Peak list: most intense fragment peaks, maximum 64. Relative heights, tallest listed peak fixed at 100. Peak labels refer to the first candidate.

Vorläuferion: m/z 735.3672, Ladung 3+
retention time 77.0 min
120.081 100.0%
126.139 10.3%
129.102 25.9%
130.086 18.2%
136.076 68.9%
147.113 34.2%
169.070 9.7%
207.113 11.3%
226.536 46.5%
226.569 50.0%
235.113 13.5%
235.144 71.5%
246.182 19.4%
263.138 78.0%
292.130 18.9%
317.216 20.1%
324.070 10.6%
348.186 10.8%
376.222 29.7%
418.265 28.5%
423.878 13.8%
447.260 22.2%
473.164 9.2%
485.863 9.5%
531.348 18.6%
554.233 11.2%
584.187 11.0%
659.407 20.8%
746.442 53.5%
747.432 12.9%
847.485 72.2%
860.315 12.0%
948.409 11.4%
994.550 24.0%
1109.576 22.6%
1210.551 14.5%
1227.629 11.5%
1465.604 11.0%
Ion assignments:
120.081	imm(F)
129.102	y1-H2O
130.086	y1-NH3
136.076	imm(Y)
147.113	y1
235.144	a2
246.182	y2
263.138	b2
292.130	internal-YQ
317.216	y3
376.222	b3
418.265	y4
447.260	b4
531.348	y5
659.407	y6
746.442	y7
847.485	y8
994.550	y9
1109.576	y10
1210.551	b11
Call: VYIAYQGGDQDFTSQLTAVK
Confidence in the match: 99%
Not ruled out: -
Modifications: none | Molecular formula: C99H150N24O33 | Calculated monoisotopic mass: 2203.0797 Da | Share of listed intensity explained: 73% | Bond coverage: 13 of 19 | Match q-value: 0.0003 | Protein match: Branched-chain amino acid ABC transporter substrate-binding protein (CBS1_07660, A0ABX5QSW6) | Residues: 192-211 | Organism: Fervidobacterium changbaicum | Precursor neutral mass: 2203.080 Da

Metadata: The sample was sourced from Fervidobacterium changbaicum. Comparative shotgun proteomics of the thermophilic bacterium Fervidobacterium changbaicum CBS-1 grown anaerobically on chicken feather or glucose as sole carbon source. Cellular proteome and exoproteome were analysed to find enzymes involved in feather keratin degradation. Bead-beating protein extraction, short SDS-PAGE migration, single band excision, cysteine alkylation, trypsin digestion; Exploris 480 data-dependent acquisition, label-free spectral counting. Recorded for this sample: strain: CBS-1; genome: CP026721. Digestion protease: trypsin. Source instrument: Orbitrap Exploris 480.